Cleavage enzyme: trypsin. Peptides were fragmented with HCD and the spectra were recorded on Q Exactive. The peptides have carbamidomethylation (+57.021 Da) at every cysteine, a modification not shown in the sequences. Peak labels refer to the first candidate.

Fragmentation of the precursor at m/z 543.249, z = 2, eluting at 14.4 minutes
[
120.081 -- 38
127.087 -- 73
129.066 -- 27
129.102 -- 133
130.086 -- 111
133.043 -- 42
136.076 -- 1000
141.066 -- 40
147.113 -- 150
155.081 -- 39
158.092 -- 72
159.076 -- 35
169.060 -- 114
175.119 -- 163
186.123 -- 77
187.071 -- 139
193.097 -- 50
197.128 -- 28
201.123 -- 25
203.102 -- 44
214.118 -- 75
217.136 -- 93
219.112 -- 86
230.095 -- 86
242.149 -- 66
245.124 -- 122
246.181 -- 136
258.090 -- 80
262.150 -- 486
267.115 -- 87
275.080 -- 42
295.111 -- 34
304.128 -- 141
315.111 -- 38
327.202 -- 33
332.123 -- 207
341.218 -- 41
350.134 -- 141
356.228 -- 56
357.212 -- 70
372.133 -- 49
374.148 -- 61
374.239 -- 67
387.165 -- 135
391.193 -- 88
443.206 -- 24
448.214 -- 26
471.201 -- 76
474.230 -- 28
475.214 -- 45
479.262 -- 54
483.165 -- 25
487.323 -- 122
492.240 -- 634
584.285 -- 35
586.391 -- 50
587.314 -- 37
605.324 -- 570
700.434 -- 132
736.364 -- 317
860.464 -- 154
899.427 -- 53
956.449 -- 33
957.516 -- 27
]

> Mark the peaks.
175.119 = y1 +R, 262.150 = y2 +S, 391.193 = y3 +E, 492.240 = y4 +T, 605.324 = y5 +I, 736.364 = y6 +M, 899.427 = y7 +Y, 956.449 = y8 +G, 187.071 = b2 +EG, 350.134 = b3 +Y, 158.092 = y1-17, 245.124 = y2-17, 474.230 = y4-18, 475.214 = y4-17, 587.314 = y5-18, 169.060 = b2-18, 332.123 = b3-18, 159.076 = a2, 267.115 = internal YM-28, 295.111 = internal YM, 136.076 = imm(Y)

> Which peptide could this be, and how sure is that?
EGYMITESR
Match confidence: confident
Probable second peptide in the scan: AGPCNVLQVK (2+), giving 129.066 = b2, 147.113 = y1, 246.181 = y2, 374.239 = y3, 487.323 = y4, 586.391 = y5, 700.434 = y6, 860.464 = y7, 957.516 = y8